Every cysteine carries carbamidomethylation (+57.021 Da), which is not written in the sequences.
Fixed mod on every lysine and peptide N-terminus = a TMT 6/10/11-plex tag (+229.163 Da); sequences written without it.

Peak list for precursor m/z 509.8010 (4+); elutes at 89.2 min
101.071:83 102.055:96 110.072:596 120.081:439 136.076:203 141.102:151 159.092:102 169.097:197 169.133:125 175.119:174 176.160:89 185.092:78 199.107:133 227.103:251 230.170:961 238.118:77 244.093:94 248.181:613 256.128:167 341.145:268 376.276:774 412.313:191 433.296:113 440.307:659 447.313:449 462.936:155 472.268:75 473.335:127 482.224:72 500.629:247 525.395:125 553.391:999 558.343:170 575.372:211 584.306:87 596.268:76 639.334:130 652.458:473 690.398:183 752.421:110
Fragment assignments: 376.276 (y1); 447.313 (y2); 575.372 (y3); 690.398 (y4); 440.307 (b2); 553.391 (b3); 652.458 (b4); 558.343 (y3-NH3); 412.313 (a2); 525.395 (a3); 141.102 (int PA-CO); 169.097 (int PA); 185.092 (int SP); 199.107 (int PE-CO); 227.103 (int PE); 238.118 (int PAS-H2O); 244.093 (int EN); 256.128 (int PAS); 341.145 (int PEN); 482.224 (int PASPE); 596.268 (int PASPEN); 101.071 (imm. Q); 102.055 (imm. E); 230.170 (cleaved tag)
Top hit: PLLVPASPENVDQAK - secure, 99%
Molecular formula: C86[13C]8H156N20[15N]2O27
Precursor mass error: +1.5 ppm
Intensity explained: 67%
Backbone bonds with an ion: 7 of 14
From protein: Inter-alpha-trypsin inhibitor heavy chain 4 (ITIH4, A0A8C0M760)
Order not shown by the fragments: P1-L2, P5-V11

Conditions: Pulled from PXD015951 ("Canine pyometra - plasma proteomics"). The sample under study is from Canis lupus familiaris. Plasma proteome profiles of dogs with pyometra, a uterine inflammatory disease from secondary bacterial infection, were compared with clinically healthy dogs. Six healthy and six affected bitches were analysed with TMT sixplex labelling, with a pooled internal standard in each set. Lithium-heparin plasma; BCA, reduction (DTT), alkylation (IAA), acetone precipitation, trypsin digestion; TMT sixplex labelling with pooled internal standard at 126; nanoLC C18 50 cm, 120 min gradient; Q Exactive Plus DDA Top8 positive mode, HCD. Conditions of this sample: material: blood plasma. The peptides result from digestion with trypsin. The data come from Q Exactive Plus.